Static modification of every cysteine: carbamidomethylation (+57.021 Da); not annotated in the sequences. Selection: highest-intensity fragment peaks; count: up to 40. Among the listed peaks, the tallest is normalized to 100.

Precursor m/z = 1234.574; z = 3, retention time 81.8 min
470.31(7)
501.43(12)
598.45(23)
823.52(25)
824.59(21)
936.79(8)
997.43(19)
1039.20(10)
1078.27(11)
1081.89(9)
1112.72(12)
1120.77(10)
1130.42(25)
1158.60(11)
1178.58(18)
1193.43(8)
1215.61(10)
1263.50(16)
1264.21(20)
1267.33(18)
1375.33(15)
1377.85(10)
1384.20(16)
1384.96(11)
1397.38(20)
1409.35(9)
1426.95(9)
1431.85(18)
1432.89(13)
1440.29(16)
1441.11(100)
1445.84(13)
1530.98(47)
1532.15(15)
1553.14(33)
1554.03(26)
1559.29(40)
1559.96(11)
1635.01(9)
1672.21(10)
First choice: TGDSGPAGP[Oxidation]P[Oxidation]GPP[Oxidation]GPPGPP[Oxidation]GPPSGGYDFSFLPQPPQEK
Confidence: very weak
Also possible: TGDSGPAGP[Oxidation]PGPP[Oxidation]GPP[Oxidation]GPP[Oxidation]GPPSGGYDFSFLPQPPQEK, very weak; TGDSGPAGPP[Oxidation]GPP[Oxidation]GPPGP[Oxidation]P[Oxidation]GPPSGGYDFSFLPQPPQEK, very weak
Same sequence; the site is what is uncertain.
Precursor neutral mass: 3700.700 Da
Peak labels for the leading candidate: y4 501.43, y5 598.45, y7 823.52, y8 936.79, b23++ 997.43, b31++ 1440.29, b33++ 1553.14, y21-H2O++ 1120.77, b27++ or b14 1193.43

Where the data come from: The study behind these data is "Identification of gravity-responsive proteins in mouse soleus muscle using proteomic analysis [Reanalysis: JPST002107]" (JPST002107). The sample originates from Mus musculus. Sample details: strain: C57BL/6J; material: soleus muscle; treatment: hindlimb unloading. Peptides were generated by digestion with trypsin. Run on LTQ Orbitrap Elite. Expect fragment mass errors of up to 0.5 m/z.